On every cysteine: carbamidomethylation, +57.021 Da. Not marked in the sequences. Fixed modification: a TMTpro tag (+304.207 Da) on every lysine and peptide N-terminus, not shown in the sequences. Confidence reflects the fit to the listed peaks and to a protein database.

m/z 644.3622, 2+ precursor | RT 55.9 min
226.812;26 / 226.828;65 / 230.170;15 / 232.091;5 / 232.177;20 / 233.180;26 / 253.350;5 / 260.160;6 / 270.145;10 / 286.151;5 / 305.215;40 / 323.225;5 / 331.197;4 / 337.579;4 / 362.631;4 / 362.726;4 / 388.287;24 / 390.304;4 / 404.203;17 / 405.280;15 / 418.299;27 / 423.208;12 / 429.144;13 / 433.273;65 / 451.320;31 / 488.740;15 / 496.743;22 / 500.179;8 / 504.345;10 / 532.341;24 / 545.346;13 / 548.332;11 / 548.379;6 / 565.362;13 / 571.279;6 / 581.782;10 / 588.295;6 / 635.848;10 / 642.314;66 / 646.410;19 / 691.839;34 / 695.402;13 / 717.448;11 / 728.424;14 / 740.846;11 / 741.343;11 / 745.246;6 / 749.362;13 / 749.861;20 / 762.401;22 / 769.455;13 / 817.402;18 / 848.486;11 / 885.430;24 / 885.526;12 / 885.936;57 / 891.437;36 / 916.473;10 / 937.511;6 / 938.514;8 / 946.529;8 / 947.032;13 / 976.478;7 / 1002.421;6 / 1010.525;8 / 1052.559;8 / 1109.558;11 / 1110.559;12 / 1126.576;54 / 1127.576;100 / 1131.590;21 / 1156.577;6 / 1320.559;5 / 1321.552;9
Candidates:
1. LLDAMHQR	strong
Mass error: +0.7 ppm | Intensity explained: 16% | Cleavages seen: 4 of 7 | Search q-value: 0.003 | Observed mass: 1286.710 Da | Residues whose order the peaks leave open: L2-D3, H6-R8
Labelled peaks:
y4: 571.28
y5: 642.31
b1: 418.30
b3: 646.41
b4: 717.45
b5: 848.49
y2-NH3: 286.15
y3-NH3: 423.21
a1: 390.30
precursor-NH3++: 635.85
whole tag: 305.22

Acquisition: Proteolysis: trypsin. The measurements were made on Orbitrap Fusion Lumos.